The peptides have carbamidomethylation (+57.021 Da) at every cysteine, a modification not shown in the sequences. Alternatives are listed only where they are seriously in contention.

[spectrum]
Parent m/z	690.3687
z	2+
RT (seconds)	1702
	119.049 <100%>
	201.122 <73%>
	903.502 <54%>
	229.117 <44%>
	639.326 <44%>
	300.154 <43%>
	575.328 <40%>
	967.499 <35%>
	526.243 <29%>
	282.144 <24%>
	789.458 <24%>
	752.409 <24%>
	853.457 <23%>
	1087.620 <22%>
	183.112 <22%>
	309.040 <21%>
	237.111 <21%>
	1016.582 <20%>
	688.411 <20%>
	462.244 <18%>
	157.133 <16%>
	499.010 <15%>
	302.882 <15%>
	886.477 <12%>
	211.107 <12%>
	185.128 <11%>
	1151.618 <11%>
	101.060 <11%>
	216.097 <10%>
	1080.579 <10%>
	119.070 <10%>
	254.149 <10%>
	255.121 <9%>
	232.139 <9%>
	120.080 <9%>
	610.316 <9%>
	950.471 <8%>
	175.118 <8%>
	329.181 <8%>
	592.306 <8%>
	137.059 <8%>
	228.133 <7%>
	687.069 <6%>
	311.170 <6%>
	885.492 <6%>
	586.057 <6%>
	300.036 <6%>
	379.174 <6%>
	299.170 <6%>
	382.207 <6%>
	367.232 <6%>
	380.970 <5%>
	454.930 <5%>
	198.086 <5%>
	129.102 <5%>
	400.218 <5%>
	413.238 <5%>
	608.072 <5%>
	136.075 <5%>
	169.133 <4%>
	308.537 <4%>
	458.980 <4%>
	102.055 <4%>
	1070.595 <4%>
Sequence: EVALNTIIFM[Oxidation]GR
ID confidence: 0.99
Competing matches: nothing close
Modified residues: oxidation on M10
Theoretical neutral mass: 1378.7279 Da
Precursor mass error: -3.6 ppm
Share of listed intensity explained: 67%
Bond coverage: 10 of 11
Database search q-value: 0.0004
Peaks accounted for: 201.122 a2, 903.502 y8-CH4SO, 229.117 b2, 639.326 y5, 300.154 b3, 575.328 y5-CH4SO, 967.499 y8, 526.243 y4, 282.144 b3-H2O, 789.458 y7-CH4SO, 752.409 y6, 853.457 y7, 1087.620 y10-CH4SO, 1016.582 y9-CH4SO, 688.411 y6-CH4SO, 462.244 y4-CH4SO, 157.133 int(AL-CO), 211.107 b2-H2O, 185.128 int(AL), 1151.618 y10, 216.097 int(NT), 1080.579 y9, 232.139 y2, 120.080 Imm-F, 610.316 b6-H2O, 950.471 y8-NH3, 175.118 y1, 329.181 int(LNT), 228.133 int(LN), 311.170 int(LNT-H2O), 379.174 y3, 299.170 int(ALN), 198.086 int(NT-H2O), 400.218 int(ALNT), 413.238 b4, 102.055 a1

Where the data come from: Sample from Mus musculus. Conditions of this sample: genotype: wild type; treatment: anti-DBT antibody pull-down. Cleaved with trypsin. Tandem mass spectra were obtained on Q Exactive by means of HCD fragmentation.